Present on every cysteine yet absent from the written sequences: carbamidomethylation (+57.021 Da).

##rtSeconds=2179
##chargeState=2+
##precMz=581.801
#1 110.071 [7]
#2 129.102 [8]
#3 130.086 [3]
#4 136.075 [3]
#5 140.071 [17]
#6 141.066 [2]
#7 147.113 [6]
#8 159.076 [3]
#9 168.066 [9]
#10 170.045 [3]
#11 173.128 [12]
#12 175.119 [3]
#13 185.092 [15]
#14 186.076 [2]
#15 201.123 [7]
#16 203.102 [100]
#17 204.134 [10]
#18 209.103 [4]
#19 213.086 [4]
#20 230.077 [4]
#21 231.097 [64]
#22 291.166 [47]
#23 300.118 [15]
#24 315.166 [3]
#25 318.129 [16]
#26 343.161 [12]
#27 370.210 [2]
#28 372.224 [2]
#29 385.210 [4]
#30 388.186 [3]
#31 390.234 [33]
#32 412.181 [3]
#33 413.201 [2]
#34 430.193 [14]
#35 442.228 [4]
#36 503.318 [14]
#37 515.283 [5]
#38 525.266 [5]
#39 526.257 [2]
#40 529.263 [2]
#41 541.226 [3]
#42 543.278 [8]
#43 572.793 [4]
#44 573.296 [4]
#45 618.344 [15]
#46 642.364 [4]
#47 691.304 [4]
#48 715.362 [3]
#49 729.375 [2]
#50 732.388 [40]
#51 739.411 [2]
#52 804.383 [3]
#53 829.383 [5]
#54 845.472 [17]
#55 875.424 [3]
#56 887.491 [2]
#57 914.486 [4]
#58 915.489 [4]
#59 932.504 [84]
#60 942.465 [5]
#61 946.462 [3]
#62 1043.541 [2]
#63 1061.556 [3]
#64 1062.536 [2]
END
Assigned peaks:
y1 +K: 147.113
y2 +G: 204.134
y3 +S: 291.166
y4 +V: 390.234
y5 +I: 503.318
y6 +D: 618.344
y7 +N: 732.388
y8 +L: 845.472
y9 +S: 932.504
y10 +E: 1061.556
b2 +TE: 231.097
b3 +S: 318.129
y1-H2O: 129.102
y1-NH3: 130.086
y4-H2O: 372.224
y7-NH3: 715.362
y9-H2O: 914.486
y10-H2O: 1043.541
b2-H2O: 213.086
b3-H2O: 300.118
b4-H2O: 413.201
a2: 203.102
p-H2O^2: 572.793
int(SL-CO): 173.128
int(SL): 201.123
int(ND): 230.077
int(SLN): 315.166
int(LND): 343.161
int(SLND): 430.193
int(NDIV): 442.228
p-H2O^2+i: 573.296
y9-H2O+i: 915.489
Ranked matches:
- TESLNDIVSGK (confident)
Calculated mass: 1161.5877 Da
Bonds covered: 10 of 10
Observed mass: 1161.587 Da

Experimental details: Fragmentation: HCD. Source: synthetic peptides.